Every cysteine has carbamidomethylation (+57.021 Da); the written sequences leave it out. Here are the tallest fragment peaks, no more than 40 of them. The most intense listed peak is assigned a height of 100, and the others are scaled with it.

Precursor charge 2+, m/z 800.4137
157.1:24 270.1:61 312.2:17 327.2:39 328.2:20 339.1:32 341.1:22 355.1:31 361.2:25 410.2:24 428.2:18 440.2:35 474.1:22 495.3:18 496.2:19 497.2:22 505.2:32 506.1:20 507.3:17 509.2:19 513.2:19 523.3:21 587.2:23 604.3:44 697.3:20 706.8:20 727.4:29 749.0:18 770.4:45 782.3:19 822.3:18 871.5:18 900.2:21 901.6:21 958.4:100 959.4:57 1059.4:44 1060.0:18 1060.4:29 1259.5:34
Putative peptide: GVLASLTPEQVNEDK [99%]
Modifications: none | Formula: C68H114N18O26 | Precursor error: -1.4 ppm | Cleavages seen: 8 of 14 | Species: Trichodesmium erythraeum | Order taken from the database: G1-V2, P8-Q10, N12-K15
Fragment matches:
* 505.2 = y4
* 604.3 = y5 +V
* 958.4 = y8 +PEQ
* 1059.4 = y9 +T
* 1259.5 = y11 +SL
* 157.1 = b2 +GV
* 270.1 = b3 +L
* 341.1 = b4 +A
* 428.2 = b5 +S
* 410.2 = b5-H2O
* 523.3 = b6-H2O
* 513.2 = a6
* 587.2 = y5-NH3 or y10 2+
* 959.4 = y8 iso1

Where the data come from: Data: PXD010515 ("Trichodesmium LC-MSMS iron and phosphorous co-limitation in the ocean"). The sample originates from Trichodesmium erythraeum IMS101. Trichodesmium erythraeum IMS101 was grown under replete, iron-limited, phosphorus-limited and Fe/P co-limited conditions. Cell lines had been selected under 380 or 750 ppm CO2 for about 7 years. The study compares label-free proteomes across nutrient and CO2 treatments with three biological replicates each. Experimental condition: strain: IMS101. Proteolysis was carried out with trypsin. Instrument for these spectra: Orbitrap Fusion. Fragment m/z values are accurate only to about 0.5.